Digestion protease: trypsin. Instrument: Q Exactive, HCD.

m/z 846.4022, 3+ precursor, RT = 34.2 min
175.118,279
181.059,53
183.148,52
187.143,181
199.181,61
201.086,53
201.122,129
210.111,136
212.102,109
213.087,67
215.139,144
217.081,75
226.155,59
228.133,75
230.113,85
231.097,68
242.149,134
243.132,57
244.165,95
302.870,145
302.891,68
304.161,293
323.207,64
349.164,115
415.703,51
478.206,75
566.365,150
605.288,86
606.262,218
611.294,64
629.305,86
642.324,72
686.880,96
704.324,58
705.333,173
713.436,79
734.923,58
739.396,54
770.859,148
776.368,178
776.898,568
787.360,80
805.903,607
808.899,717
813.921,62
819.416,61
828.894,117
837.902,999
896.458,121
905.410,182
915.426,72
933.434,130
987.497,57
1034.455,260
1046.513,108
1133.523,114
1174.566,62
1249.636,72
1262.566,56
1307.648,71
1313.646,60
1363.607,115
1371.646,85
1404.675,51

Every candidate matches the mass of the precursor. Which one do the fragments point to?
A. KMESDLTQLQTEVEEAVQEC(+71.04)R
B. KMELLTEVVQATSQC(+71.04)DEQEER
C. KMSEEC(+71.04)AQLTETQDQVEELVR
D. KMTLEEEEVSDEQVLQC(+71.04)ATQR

KMESDLTQLQTEVEEAVQEC(+71.04)R (A). Matching b and y ions: 16 for A, 2 for B, 2 for C and 1 for D.

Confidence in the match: 0.90
Matched peaks:
- 175.118: y1
- 231.097: y3-NH3++
- 349.164: y2
- 478.206: y3
- 606.262: y4
- 629.305: b11-H2O++
- 704.324: b6
- 705.333: y5
- 776.368: y6
- 787.360: b7-H2O
- 905.410: y7
- 915.426: b8-H2O
- 933.434: b8
- 1034.455: y8
- 1046.513: b9
- 1133.523: y9
- 1174.566: b10
- 1262.566: y10
- 1363.607: y11
- 1404.675: b12